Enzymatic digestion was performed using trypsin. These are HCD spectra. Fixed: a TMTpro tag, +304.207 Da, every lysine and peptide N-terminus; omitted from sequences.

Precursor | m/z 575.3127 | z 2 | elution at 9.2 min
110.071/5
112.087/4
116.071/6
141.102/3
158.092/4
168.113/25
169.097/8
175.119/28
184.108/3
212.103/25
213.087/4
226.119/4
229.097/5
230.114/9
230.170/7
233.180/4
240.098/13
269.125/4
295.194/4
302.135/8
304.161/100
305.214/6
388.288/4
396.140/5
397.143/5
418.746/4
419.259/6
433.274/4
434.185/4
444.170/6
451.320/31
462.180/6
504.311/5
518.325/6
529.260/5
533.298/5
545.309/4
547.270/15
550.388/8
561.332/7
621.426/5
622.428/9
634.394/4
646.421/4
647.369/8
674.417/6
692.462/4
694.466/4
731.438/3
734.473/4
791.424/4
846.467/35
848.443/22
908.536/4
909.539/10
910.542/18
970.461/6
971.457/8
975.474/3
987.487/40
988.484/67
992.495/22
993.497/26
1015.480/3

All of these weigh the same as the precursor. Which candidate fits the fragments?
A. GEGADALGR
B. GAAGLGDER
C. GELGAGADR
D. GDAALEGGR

B, GAAGLGDER. How many b and y ions does each candidate match? 1 for A, 8 for B, 1 for C and 1 for D.

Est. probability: 99%
Fragment assignments: [(304.16, "y(2)"), (846.47, "b(7)"), (175.12, "y(1)"), (561.33, "b(4)"), (674.42, "b(5)"), (305.21, "whole tag"), (504.31, "b(3)"), (433.27, "b(2)"), (112.09, "Imm-R-NH3"), (646.42, "a(5)"), (158.09, "y(1)-NH3"), (731.44, "b(6)")]